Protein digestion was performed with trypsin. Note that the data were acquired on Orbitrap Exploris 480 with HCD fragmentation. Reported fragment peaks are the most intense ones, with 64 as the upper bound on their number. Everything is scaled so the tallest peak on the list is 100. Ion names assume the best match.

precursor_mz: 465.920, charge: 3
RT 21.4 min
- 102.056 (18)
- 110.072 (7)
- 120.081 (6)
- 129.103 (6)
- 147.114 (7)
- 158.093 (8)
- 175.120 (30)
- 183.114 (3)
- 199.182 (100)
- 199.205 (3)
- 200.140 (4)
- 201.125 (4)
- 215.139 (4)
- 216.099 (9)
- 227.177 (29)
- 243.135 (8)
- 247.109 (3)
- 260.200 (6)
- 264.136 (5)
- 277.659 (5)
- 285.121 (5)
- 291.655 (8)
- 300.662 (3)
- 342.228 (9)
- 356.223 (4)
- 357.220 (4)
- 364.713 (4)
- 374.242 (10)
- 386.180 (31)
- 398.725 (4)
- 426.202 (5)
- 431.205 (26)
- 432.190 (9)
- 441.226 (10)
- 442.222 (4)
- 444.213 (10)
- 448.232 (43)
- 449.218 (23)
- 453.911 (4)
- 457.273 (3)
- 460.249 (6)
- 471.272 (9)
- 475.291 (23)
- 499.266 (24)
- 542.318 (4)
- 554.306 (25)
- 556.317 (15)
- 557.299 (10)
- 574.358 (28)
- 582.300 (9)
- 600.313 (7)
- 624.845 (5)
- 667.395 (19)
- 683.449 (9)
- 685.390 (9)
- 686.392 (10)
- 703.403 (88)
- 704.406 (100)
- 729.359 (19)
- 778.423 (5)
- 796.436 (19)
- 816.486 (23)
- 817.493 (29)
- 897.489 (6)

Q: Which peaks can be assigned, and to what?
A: 102.056 (imm(E)) | 110.072 (imm(H)) | 277.659 (y4++) | 285.121 (y2) | 291.655 (b5-H2O++) | 300.662 (b5++) | 386.180 (b3) | 398.725 (y6++) | 441.226 (y3) | 444.213 (DNLT internal) | 460.249 (parent-NH3+++) | 471.272 (a4) | 499.266 (b4) | 554.306 (y4) | 556.317 (b9++) | 582.300 (b5-H2O) | 600.313 (b5) | 624.845 (b10++) | 667.395 (y5) | 729.359 (b6) | 778.423 (y6-H2O) | 796.436 (y6) | 897.489 (y7)

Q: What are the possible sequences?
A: RDNLTELLRHE
Confidence in the match: almost certain, 99%
Not ruled out: none in contention
Likely interfering peptide: LLEVTNIK/2 at m/z 465.29, with 147.114 (y1) | 227.177 (b2) | 260.200 (y2) | 356.223 (b3) | 374.242 (y3) | 475.291 (y4) | 574.358 (y5) | 703.403 (y6) | 816.486 (y7)